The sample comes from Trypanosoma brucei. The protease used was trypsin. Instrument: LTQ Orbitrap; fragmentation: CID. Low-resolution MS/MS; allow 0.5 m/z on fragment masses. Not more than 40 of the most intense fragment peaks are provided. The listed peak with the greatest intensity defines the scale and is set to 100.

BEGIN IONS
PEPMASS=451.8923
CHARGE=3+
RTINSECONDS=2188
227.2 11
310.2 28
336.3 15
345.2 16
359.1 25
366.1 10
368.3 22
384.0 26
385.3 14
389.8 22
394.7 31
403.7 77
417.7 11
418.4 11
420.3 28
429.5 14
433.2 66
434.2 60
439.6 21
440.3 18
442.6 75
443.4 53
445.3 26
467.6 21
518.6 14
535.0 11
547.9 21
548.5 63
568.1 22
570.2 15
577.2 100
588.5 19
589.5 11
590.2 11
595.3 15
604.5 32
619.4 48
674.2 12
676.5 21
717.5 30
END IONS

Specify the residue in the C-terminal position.
The residue is lysine (K).

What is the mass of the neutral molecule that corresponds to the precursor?
1352.655 Da, calculated as (m/z − 1.00728) × 3.

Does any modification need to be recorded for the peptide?
Yes, it is modified: carbamidomethylation on C9.

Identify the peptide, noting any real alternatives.
YHTVSFAQC[Carbamidomethyl]IK
ID confidence: 99%

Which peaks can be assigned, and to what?
310.2 (y5²⁺), 368.3 (b6²⁺), 384.0 (y6²⁺), 403.7 (b7²⁺), 420.3 (y3), 547.9 (b9²⁺), 548.5 (y4), 588.5 (b5), 604.5 (b10²⁺), 619.4 (y5)

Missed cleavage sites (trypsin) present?
No missed cleavages.

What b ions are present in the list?
b5, b6, b7, b9 and b10.

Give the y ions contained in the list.
y3, y4, y5 and y6.

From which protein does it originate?
Kinesin-like protein (Tb10.61.1750, Q388B7), residues 118 to 128.